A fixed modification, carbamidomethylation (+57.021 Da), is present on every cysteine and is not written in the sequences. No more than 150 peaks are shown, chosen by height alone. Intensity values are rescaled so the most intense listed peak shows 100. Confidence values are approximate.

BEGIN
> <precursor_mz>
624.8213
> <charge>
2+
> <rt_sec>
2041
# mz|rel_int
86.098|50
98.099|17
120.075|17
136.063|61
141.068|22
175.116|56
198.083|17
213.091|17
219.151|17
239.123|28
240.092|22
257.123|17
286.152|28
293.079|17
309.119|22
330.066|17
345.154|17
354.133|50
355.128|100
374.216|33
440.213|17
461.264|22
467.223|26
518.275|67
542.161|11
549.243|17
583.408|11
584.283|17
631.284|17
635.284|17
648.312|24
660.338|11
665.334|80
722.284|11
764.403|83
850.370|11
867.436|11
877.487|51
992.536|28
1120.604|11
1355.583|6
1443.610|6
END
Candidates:
1. QGADIVFGSAQR [99%]
Modifications: none; Error: +1.8 ppm; Intensity explained: 67%; Bond coverage: 9 of 11; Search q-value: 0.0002; Precursor neutral mass: 1247.628 Da; Stretches of unproven order: G2-A3, A10-Q11
Annotated peaks: 175.116 y1 +R; 374.216 y3 +AQ; 461.264 y4 +S; 518.275 y5 +G; 665.334 y6 +F; 764.403 y7 +V; 877.487 y8 +I; 992.536 y9 +D; 1120.604 y11 +GA; 257.123 b3 +QGA; 584.283 b6 +DIV; 286.152 y2-NH3; 648.312 y6-NH3; 239.123 b3-H2O; 240.092 b3-NH3; 354.133 b4-H2O; 355.128 b4-NH3; 467.223 b5-H2O; 86.098 Imm-L/I

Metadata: For digestion, trypsin was used.